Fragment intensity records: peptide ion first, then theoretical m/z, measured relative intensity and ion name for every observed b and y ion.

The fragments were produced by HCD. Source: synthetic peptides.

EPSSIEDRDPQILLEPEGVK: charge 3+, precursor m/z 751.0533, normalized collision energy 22
[147.113,5] [y1] | [227.103,3] [b2] | [303.203,4] [y3] | [314.135,1] [b3] | [386.216,6] [y7++]
[401.167,2] [b4] | [432.245,1] [y4] | [442.758,20] [y8++] | [499.300,15] [y9++] | [514.251,3] [b5]
[515.228,4] [b9++] | [529.298,43] [y5] | [563.754,9] [b10++] | [611.856,32] [y11++] | [627.784,11] [b11++]
[643.293,1] [b6] | [658.341,56] [y6] | [669.369,1] [y12++] | [684.326,17] [b12++] | [740.868,15] [b13++]
[747.420,7] [y13++] | [771.425,100] [y7] | [797.410,6] [b14++] | [804.933,24] [y14++] | [861.931,5] [b15++]
[869.455,62] [y15++] | [884.509,76] [y8] | [925.997,15] [y16++] | [969.513,8] [y17++] | [997.593,26] [y9]
[1013.029,10] [y18++] | [1029.448,3] [b9] | [1125.651,1] [y10] | [1222.704,2] [y11] | [1367.644,1] [b12]

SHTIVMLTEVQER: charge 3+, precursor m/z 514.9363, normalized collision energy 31
[175.119,49] [y1] | [225.098,29] [b2] | [304.162,15] [y2] | [326.146,16] [b3] | [335.173,4] [b6++]
[381.193,4] [y6++] | [432.220,43] [y3] | [439.230,24] [b4] | [442.239,6] [b8++] | [531.289,89] [y4]
[538.298,67] [b5] | [660.331,74] [y5] | [669.339,62] [b6] | [761.379,100] [y6] | [782.423,15] [b7]
[874.463,18] [y7]

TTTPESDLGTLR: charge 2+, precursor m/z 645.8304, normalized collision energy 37
[175.119,20] [y1] | [203.103,8] [b2] | [288.203,3] [y2] | [446.272,17] [y4] | [494.259,33] [y9++]
[544.783,3] [y10++] | [559.356,50] [y5] | [674.383,13] [y6] | [761.415,62] [y7] | [890.458,43] [y8]
[987.511,100] [y9] | [1088.558,19] [y10]

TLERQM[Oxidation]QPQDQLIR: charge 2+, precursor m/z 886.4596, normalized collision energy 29
[175.119,29] [y1] | [288.203,4] [y2] | [401.287,4] [y3] | [500.283,8] [b4] | [529.346,100] [y4]
[686.320,4] [b11++] | [714.872,14] [y11++] | [742.862,2] [b12++] | [869.484,25] [y7] | [903.435,11] [b7]
[997.543,8] [y8] | [1243.574,39] [b10] | [1597.800,4] [b13]